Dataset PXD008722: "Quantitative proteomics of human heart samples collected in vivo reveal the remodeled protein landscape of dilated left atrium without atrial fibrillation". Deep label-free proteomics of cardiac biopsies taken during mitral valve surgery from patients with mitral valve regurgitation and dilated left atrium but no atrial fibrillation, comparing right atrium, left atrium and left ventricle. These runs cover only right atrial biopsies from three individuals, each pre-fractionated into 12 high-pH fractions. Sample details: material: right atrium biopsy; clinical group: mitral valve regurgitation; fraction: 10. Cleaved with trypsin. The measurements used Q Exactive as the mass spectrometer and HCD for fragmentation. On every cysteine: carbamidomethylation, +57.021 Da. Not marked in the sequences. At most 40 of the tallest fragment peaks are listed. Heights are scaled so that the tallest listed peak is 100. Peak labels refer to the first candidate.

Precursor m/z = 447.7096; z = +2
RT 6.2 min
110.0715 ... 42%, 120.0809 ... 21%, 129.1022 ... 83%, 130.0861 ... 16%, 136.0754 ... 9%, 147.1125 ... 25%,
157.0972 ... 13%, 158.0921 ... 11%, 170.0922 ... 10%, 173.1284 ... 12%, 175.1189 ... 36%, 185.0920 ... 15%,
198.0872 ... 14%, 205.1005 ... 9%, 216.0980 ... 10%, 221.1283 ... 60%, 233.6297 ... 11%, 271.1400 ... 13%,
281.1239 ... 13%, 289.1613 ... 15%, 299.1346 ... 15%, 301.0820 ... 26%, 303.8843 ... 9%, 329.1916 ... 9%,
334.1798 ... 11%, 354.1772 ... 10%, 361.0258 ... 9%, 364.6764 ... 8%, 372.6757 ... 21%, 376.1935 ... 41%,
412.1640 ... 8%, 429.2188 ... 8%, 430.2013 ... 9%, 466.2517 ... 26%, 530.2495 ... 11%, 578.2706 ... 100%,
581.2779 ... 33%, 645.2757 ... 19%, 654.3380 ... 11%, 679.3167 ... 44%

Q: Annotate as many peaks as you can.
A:
158.0921  y1-NH3
175.1189  y1
198.0872  b3-H2O
216.0980  b3
281.1239  y6-NH3^2+
289.1613  y3
299.1346  b4-H2O
376.1935  y4
429.2188  y5-H2O
430.2013  y5-NH3
578.2706  y6
679.3167  y7

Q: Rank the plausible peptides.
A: GGTTMASGGR [firm]